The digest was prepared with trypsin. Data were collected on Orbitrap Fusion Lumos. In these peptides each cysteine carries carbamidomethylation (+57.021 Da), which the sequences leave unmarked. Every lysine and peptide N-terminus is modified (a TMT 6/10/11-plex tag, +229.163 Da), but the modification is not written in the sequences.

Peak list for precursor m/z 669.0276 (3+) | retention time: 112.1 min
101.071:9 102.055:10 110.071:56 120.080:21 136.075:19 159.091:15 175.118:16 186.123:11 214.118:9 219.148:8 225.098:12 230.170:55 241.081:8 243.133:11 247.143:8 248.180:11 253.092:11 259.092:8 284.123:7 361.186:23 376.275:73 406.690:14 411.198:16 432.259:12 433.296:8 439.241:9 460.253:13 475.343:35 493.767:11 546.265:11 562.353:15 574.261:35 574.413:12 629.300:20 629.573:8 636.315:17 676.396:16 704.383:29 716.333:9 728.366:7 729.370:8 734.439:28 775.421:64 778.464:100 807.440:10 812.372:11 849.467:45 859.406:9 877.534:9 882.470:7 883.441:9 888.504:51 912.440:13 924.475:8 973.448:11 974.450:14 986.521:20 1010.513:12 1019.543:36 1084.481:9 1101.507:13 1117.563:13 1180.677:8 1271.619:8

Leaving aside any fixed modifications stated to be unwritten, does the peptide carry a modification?
Negative.

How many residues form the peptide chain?
The peptide has 13 residues.

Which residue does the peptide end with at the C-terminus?
K, that is, lysine.

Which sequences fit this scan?
  MLTEAIMHDCVVK: 99%

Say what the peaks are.
376.275 -> y1; 775.421 -> b5; 110.071 -> H immonium; 230.170 -> intact tag; 888.504 -> b6; 849.467 -> y5; 1019.543 -> b7; 475.343 -> y2; 704.383 -> b4; 734.439 -> y4; 986.521 -> y6; 636.315 -> b9^2; 1117.563 -> y7; 574.413 -> y3; 225.098 -> HD-CO internal; 493.767 -> y6^2; 253.092 -> HD internal; 102.055 -> E immonium; 716.333 -> b10^2; 1271.619 -> b9

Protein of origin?
Eukaryotic translation initiation factor 4 gamma 3 (EIF4G3, A0ABI8ALN3), residues 1150 to 1162 (other genes whose proteins hold it: 2).